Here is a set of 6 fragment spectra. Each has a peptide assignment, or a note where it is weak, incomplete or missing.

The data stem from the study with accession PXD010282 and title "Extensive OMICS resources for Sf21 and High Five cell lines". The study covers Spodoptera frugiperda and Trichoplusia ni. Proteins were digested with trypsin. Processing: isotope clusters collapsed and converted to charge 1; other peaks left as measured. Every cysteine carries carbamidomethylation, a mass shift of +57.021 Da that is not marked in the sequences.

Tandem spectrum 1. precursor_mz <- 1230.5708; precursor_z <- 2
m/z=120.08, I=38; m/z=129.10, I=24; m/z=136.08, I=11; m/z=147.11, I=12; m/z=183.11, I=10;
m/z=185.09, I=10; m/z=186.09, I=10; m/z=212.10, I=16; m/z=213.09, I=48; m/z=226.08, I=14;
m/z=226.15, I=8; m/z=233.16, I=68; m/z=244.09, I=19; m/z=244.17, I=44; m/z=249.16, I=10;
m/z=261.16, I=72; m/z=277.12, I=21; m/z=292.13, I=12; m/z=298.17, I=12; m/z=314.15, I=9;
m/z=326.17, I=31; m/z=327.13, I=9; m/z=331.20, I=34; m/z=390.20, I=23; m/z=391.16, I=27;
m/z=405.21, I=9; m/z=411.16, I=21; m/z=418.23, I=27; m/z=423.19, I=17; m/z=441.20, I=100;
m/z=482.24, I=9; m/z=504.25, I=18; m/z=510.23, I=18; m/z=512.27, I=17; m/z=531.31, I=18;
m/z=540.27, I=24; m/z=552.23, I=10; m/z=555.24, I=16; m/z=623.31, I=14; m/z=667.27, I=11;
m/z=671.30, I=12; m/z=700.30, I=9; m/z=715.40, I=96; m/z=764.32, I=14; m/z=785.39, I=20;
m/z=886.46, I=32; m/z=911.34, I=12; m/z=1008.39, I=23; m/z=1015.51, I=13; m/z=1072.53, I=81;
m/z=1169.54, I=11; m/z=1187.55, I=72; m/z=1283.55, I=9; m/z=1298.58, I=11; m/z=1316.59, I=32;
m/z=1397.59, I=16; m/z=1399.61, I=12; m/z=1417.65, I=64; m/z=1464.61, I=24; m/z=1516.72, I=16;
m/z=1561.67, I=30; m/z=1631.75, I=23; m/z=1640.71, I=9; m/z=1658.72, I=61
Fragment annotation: immonium F (120.08), y1-H2O (129.10), y1 (147.11), int. PS (185.09), int. NP (212.10), int. PD (213.09), int. EN-H2O (226.08), y2-H2O (226.15), a2 (233.16), int. EN (244.09), y2 (244.17), b2 (261.16), int. FE (277.12), int. PSL (298.17), int. PDL (326.17), int. NPD (327.13), y3 (331.20), b3 (390.20), int. FEN (391.16), y4 (418.23), int. PDLD (441.20), b4 (504.25), y5 (531.31), int. PDLDV (540.27), y7 (715.40), y9 (886.46), y10 (1015.51), y11 (1072.53), y12-H2O (1169.54), y12 (1187.55), y13-H2O (1298.58), y13 (1316.59), y14 (1417.65), y15 (1516.72), y16 (1631.75)
Call: IFENPDLDVTEN(deam)GEGNPSLSSPK (very strong)
PTMs: deamidation on N12
Elemental formula: C105H162N26O42
Theoretical neutral mass: 2459.1340 Da
Precursor error: -2.8 ppm

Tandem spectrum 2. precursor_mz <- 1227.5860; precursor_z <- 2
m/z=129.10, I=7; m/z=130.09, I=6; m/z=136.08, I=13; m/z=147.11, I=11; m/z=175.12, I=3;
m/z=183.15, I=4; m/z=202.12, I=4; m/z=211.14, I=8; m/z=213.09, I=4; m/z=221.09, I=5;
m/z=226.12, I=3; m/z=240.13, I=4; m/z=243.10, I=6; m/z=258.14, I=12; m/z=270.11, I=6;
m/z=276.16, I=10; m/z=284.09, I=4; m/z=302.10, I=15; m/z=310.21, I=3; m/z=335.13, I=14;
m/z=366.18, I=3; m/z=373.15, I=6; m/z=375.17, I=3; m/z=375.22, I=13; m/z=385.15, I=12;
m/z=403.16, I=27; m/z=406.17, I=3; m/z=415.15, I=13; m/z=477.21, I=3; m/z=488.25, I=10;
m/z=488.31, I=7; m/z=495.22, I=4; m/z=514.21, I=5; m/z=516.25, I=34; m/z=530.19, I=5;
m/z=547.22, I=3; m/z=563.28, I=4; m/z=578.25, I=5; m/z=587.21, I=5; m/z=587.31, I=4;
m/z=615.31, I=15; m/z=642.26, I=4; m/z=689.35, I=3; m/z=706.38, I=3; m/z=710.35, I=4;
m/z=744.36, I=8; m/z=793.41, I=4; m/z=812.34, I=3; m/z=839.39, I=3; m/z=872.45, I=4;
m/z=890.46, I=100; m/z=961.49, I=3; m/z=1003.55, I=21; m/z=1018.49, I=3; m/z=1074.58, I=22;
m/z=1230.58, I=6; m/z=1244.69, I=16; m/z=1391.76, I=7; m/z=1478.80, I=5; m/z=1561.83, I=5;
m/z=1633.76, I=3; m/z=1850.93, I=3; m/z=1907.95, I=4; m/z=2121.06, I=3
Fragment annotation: y1-H2O (129.10), y1-NH3 (130.09), immonium Y (136.08), y1 (147.11), int. LP-CO (183.15), int. LP (211.14), int. PD (213.09), b2 (221.09), int. PGA (226.12), y2-H2O (258.14), int. PDG (270.11), y2 (276.16), b3 (335.13), int. PGAM(ox) (373.15), y3 (375.22), int. PSW(diox)-H2O (385.15), int. PSW(diox) (403.16), y4 (488.31), int. PDGPGA (495.22), int. LPSW(diox) (516.25), b5-NH3 (530.19), b5 (547.22), b6-NH3 (587.21), int. PSW(diox)IV (615.31), y5-NH3 (689.35), y5 (706.38), int. PSW(diox)IVE (744.36), y6 (793.41), y7-H2O (872.45), y7 (890.46), y8 (1003.55), y9 (1074.58), y11 (1244.69), y12 (1391.76), y13 (1478.80), y14-CH4SO (1561.83), y17 (1850.93), y18 (1907.95)
Call: YGNPDGPGAM(ox)SFGIALPSW(diox)IVEK (moderate) or YGNPDGP(ox)GAMSFGIALPSW(diox)IVEK (very weak)
The doubt is over which residue is modified.

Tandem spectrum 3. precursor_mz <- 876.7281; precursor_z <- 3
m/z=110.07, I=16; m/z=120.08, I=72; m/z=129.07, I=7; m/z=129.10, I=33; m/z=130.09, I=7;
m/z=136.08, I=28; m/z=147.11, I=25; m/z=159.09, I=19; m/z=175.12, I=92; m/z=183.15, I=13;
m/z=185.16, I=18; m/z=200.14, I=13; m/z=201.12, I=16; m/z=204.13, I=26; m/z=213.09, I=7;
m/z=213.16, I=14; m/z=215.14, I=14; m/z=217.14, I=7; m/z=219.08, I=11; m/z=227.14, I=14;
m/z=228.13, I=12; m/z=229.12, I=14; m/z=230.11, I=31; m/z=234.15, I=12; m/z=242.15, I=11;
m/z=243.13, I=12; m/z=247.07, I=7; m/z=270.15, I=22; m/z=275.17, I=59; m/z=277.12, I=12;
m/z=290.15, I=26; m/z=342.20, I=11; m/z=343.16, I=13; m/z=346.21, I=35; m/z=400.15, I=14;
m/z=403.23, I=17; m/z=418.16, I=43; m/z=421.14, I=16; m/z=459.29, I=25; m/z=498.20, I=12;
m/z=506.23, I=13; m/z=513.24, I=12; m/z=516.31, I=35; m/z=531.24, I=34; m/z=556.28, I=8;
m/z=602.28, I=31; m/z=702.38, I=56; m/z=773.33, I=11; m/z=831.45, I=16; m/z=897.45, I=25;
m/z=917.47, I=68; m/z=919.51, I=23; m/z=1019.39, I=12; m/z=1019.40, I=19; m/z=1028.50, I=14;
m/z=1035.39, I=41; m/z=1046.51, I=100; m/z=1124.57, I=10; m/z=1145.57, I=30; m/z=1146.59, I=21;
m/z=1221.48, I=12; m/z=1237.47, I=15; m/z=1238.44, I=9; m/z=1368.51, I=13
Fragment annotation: immonium H (110.07), immonium F (120.08), y1 (175.12), int. LV-CO (185.16), int. VE-CO (201.12), int. LV (213.16), a2 (215.14), int. DM-CO (219.08), int. VE (229.12), b2 (243.13), int. DM (247.07), y2 (290.15), int. LVE (342.20), y3 (403.23), y4 (516.31), y6 (702.38), b6 (773.33), y8 (917.47), y9-H2O (1028.50), b8 (1035.39), y9 (1046.51), b10 (1237.47), b11 (1368.51)
Call: ELHDMFM(ox)DMAMLVESQGELIDR as its M+2 isotope (weak) or ELHDMFMDM(ox)AMLVESQGELIDR as its M+2 isotope (very weak) or ELHDMFMDMAM(ox)LVESQGELIDR as its M+2 isotope (very weak) or ELHDM(ox)FMDMAMLVESQGELIDR as its M+2 isotope (very weak)
The doubt is over which residue is modified.

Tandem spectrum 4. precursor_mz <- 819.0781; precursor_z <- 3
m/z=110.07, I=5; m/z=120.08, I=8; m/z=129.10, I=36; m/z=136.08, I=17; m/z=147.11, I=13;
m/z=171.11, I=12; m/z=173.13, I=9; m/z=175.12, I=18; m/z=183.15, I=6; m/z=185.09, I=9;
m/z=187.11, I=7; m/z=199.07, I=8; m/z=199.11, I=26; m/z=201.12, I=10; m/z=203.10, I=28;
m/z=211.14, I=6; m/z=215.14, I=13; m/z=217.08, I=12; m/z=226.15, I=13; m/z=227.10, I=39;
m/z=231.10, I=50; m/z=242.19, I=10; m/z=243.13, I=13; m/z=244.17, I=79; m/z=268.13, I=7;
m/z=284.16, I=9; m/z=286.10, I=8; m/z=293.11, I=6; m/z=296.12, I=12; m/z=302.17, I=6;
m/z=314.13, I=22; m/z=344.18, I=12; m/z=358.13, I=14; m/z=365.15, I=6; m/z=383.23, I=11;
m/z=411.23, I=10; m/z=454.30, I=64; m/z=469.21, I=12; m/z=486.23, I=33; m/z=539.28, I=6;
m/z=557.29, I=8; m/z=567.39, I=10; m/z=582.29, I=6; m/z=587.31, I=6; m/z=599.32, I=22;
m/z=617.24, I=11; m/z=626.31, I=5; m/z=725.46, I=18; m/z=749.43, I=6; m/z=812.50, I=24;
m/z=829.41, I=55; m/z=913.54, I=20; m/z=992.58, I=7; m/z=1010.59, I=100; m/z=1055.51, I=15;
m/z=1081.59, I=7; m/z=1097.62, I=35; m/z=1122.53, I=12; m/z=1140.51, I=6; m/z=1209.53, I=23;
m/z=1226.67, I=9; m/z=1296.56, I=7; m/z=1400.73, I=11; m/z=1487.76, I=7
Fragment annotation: y1-H2O (129.10), y1 (147.11), int. PT-CO (171.11), int. LP-CO (183.15), int. SP (185.09), int. ES-H2O (199.07), int. PT (199.11), a2 (203.10), int. LP (211.14), int. TL (215.14), int. ES (217.08), y2-H2O (226.15), int. PE (227.10), b2 (231.10), int. LK (242.19), int. EL (243.13), y2 (244.17), int. PES-H2O (296.12), int. PES (314.13), b3 (344.18), int. N(deam)GGQ (358.13), y4 (454.30), int. PTSGTL (557.29), y5 (567.39), b5 (587.31), int. PESSES (617.24), b6-H2O (626.31), y7 (725.46), b8 (829.41), y9 (913.54), y10-H2O (992.58), y10 (1010.59), b10 (1055.51), y11 (1097.62), y12 (1226.67), y14 (1400.73)
Call: TELKN(deam)GGQPESSESPTSGTLPLPK (very strong)
PTMs: deamidation on N5
Elemental formula: C104H171N27O41
Theoretical neutral mass: 2454.2126 Da
Precursor error: -0.0 ppm

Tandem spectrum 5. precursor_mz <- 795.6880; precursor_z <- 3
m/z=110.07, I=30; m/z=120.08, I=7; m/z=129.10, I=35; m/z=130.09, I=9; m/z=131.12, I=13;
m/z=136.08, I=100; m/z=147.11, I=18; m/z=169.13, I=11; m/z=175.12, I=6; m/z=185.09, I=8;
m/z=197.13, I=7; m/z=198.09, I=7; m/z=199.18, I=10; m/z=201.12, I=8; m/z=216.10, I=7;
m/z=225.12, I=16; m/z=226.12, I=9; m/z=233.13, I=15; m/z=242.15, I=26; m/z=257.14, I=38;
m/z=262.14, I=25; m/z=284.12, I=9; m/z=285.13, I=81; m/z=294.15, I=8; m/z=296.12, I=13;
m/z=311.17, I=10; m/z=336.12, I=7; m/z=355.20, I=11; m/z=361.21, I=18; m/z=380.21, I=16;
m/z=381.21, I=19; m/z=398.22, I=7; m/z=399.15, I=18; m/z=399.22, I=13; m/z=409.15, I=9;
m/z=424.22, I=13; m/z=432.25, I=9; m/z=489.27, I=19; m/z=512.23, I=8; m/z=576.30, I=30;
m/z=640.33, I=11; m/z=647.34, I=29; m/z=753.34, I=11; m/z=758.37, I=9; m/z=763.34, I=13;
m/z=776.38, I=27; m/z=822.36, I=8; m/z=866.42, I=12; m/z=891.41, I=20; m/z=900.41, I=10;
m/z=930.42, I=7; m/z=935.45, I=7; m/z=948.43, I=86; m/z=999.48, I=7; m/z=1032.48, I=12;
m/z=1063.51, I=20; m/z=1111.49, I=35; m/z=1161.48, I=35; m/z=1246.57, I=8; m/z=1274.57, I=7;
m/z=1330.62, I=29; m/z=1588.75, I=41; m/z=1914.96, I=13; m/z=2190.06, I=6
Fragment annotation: y1-H2O (129.10), y1-NH3 (130.09), immonium Y (136.08), y1 (147.11), int. ASG-H2O (198.09), int. ASG (216.10), b2-NH3 (225.12), b2 (242.15), y2 (262.14), int. PAD (284.12), b3-H3PO4 (311.17), int. YGD (336.12), int. PEK (355.20), y3 (361.21), int. PADD (399.15), b3 (409.15), y4 (432.25), y5 (489.27), int. PADDL (512.23), y6 (576.30), y7 (647.34), y8-H2O (758.37), b6 (763.34), y8 (776.38), y9 (891.41), y10-H2O (930.42), y10 (948.43), b10-H3PO4 (1063.51), y11 (1111.49), b10 (1161.48), a11 (1246.57), b11 (1274.57)
Call: IQS(ph)PEKPADDLYGDEASGAVDK (very strong)
PTMs: phosphorylation on S3
Elemental formula: C98H154N25O42P
Theoretical neutral mass: 2384.0421 Da
Precursor error: +0.0 ppm

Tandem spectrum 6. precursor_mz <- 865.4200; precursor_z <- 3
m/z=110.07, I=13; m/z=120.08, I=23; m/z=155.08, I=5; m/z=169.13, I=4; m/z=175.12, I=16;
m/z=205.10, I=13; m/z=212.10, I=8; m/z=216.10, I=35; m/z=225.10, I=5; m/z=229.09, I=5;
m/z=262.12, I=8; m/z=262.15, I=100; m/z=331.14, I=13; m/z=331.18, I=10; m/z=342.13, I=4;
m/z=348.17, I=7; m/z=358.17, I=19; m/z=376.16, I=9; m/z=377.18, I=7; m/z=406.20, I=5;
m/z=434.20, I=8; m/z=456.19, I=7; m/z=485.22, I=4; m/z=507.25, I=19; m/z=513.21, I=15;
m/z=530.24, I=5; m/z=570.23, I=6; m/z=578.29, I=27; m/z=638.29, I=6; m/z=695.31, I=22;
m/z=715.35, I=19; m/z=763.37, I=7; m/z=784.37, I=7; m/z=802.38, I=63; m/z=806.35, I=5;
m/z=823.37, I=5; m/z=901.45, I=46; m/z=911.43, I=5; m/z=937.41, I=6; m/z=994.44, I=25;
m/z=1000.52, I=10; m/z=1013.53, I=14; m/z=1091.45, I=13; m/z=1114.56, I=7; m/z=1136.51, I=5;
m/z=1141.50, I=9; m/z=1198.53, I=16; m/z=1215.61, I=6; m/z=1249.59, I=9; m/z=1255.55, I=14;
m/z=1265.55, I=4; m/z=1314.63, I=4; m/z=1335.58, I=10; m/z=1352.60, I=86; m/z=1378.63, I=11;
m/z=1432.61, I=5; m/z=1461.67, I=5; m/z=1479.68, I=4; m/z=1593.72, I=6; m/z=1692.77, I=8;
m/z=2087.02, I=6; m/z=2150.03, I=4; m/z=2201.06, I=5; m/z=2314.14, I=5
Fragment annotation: immonium H (110.07), y1 (175.12), b2 (216.10), int. SH (225.10), y2 (262.15), y3-H2O (331.18), y7++ (358.17), y4 (406.20), y5 (507.25), int. RPM(ox)E (530.24), y6 (578.29), y7 (715.35), b6 (763.37), y8-H2O (784.37), y8 (802.38), y9 (901.45), y10 (1000.52), y11 (1114.56), b9 (1136.51), y12 (1215.61), b10 (1249.59), b11-CH4SO (1314.63), b11 (1378.63), b12-H2O (1461.67), b12 (1479.68), b13 (1593.72), y19 (2150.03), y20-CH4SO (2201.06), y21-CH4SO (2314.14)
Call: TNIDYRPM(ox)ELETNVVSHATGSSR as its M+1 isotope (strong)
PTMs: oxidation on M8
Elemental formula: C107H173N33O40S
Theoretical neutral mass: 2592.2238 Da